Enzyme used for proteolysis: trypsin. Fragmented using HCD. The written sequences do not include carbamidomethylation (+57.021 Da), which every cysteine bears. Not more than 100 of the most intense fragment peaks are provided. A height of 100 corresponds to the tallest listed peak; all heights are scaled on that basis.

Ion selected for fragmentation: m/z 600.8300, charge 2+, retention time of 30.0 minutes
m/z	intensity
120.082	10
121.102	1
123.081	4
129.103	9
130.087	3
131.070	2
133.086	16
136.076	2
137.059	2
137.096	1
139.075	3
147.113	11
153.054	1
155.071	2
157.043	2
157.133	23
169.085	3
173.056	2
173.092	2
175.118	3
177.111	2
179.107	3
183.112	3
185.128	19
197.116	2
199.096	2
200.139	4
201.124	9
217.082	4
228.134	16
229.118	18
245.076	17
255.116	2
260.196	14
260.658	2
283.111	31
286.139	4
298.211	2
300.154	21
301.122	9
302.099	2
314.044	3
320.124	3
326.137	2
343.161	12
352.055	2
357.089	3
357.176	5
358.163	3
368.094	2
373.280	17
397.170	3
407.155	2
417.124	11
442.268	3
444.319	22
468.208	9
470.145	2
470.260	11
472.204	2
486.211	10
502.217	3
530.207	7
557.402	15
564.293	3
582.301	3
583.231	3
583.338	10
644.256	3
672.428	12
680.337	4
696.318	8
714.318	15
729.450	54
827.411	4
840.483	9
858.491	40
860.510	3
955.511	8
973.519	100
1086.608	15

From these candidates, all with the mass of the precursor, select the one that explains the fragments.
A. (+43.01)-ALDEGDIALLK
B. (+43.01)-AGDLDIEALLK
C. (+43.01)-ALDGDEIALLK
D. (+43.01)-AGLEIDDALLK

The answer is A, (+43.01)-ALDEGDIALLK. b and y ions matched: 14 for A, 5 for B, 11 for C and 5 for D.

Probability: 0.99
Ion assignments: y1-H2O+ at 129.103 | y1-NH3+ at 130.087 | y1+ at 147.113 | internal-IA-CO at 157.133 | internal-GD at 173.056 | internal-IA at 185.128 | a2+ at 200.139 | internal-LD-CO at 201.124 | internal-DE-CO at 217.082 | b2+ at 228.134 | internal-LD at 229.118 | internal-DE at 245.076 | y2+ at 260.196 | internal-GDI at 286.139 | internal-IAL at 298.211 | internal-DIA at 300.154 | internal-DEG at 302.099 | b3+ at 343.161 | internal-GDIA at 357.176 | internal-LDE at 358.163 | y3+ at 373.280 | internal-DEGD at 417.124 | y4+ at 444.319 | b4+ at 472.204 | y5+ at 557.402 | b6+ at 644.256 | y6+ at 672.428 | y7+ at 729.450 | y8-H2O+ at 840.483 | y8+ at 858.491 | y9-H2O+ at 955.511 | y9+ at 973.519 | y10+ at 1086.608